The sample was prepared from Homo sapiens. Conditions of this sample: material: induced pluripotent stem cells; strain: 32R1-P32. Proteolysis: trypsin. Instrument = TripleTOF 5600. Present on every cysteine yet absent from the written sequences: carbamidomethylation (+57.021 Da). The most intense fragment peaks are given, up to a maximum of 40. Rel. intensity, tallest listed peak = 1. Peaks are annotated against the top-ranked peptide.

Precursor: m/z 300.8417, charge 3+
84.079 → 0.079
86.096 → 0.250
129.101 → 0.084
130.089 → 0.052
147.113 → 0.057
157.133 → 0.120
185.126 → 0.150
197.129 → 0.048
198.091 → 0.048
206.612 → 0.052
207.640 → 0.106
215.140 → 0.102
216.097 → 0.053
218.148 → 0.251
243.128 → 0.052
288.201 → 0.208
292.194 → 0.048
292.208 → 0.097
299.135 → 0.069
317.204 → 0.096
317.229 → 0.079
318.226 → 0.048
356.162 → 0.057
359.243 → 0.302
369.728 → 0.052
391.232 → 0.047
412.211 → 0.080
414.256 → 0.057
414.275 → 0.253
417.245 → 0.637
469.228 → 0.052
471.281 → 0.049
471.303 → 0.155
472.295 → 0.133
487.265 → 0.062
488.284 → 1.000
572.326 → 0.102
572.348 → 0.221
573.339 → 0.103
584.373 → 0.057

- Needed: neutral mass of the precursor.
  899.503 Da, the result of (m/z minus 1.00728) times 3.

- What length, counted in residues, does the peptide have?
  Its length is 10 residues.

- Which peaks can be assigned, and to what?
  86.096: L/I immonium
129.101: y1-18
147.113: y1
198.091: b3-18
207.640: y4^2
216.097: b3
218.148: y2
369.728: y8-18^2
414.275: y4
572.348: y6

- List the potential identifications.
  GSAITGPVAK
Posterior probability: 99%
Close rivals: nothing close

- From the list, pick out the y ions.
  y1, y2, y4 and y6.